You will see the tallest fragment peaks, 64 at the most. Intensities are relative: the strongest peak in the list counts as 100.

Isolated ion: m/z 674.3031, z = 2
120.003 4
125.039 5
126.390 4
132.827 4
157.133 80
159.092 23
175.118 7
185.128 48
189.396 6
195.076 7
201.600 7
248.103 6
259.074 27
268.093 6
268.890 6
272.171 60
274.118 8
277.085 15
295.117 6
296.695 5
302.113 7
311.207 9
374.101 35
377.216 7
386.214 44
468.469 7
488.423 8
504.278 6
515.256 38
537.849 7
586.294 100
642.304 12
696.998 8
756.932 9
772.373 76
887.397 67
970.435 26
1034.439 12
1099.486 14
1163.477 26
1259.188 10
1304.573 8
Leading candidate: ALEM[Oxidation]DWAENPR
Certainty: 0.99
Mods: oxidation on M4
Share of listed intensity explained: 79%
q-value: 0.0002
Source protein: Isocitrate lyase (THSYN_16275, A0A2K8UAA6)
Position in protein: 9-19
Protein's organism: Candidatus Thiodictyon
Precursor neutral mass: 1346.592 Da
Order taken from the database: A1-L2
Peaks accounted for: a2 (157.133), imm(W) (159.092), y1 (175.118), b2 (185.128), EM[Oxidation]-H2O internal (259.074), y2 (272.171), DW-CO internal (274.118), EM[Oxidation] internal (277.085), DW internal (302.113), y3 (386.214), y4 (515.256), y5 (586.294), precursor-CH4SO++ (642.304), y6 (772.373), y7 (887.397), y8-CH4SO (970.435), y8 (1034.439), y9-CH4SO (1099.486), y9 (1163.477)

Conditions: Origin (species): Candidatus Thiodictyon syntrophicum str. Cad16. Sample conditions: strain: Cad16T; genome: GCA_002813775.1; material: cells from in situ dialysis bag culture; medium: autotrophic Pfennig's medium II; setting: Lake Cadagno chemocline, in situ. Digestion: trypsin. Fragmentation by HCD; spectra measured on Q Exactive.